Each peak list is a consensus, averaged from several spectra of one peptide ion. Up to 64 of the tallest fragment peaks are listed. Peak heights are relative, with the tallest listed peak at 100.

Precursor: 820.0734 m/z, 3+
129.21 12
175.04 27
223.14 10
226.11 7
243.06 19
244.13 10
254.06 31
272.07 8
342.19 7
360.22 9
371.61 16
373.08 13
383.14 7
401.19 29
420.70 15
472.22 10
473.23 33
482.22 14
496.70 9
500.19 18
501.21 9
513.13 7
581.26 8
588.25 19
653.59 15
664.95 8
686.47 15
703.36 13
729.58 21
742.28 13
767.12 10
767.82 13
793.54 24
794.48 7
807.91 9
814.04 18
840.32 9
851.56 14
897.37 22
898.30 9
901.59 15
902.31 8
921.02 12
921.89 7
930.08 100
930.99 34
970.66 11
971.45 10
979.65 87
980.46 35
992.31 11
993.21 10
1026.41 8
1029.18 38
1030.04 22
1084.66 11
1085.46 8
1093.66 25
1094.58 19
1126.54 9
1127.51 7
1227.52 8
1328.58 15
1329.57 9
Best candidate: GTIEVVGTDKETTTQ[Deamidated]GHDDLGKR (high)
Mods: deamidation on Q15; Elemental formula: C101H168N30O41; Calculated monoisotopic mass: 2457.1983 Da; Backbone bonds with an ion: 15 of 22; Source protein: Fructose-bisphosphate aldolase, cytoplasmic isozyme (P08440); Taxon: Zea mays; Order not shown by the fragments: G1-I3, D9-T13, G21-K22
Explained peaks: y1 (175.04), b3-H2O (254.06), b3 (272.07), y3-H2O (342.19), y3 (360.22), b4-H2O (383.14), b4 (401.19), y7 2+ (420.70), a5 (472.22), y4 (473.23), b5-H2O (482.22), b5 (500.19), b6-H2O (581.26), y5 (588.25), y18 3+ (653.59), y6 (703.36), y13 2+ or y20 3+ (729.58), parent-H2O 3+ (814.04), y7 (840.32), y15 2+ (851.56), y8 (897.37), y8 iso1 (898.30), y16 2+ (902.31), y17 2+ (930.08), y18 2+ (979.65), y9 (1026.41), y19 2+ (1029.18), y10 (1127.51)

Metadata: Organism: Zea mays. MS/MS fragmentation: HCD. Fragment m/z values are accurate only to about 0.5.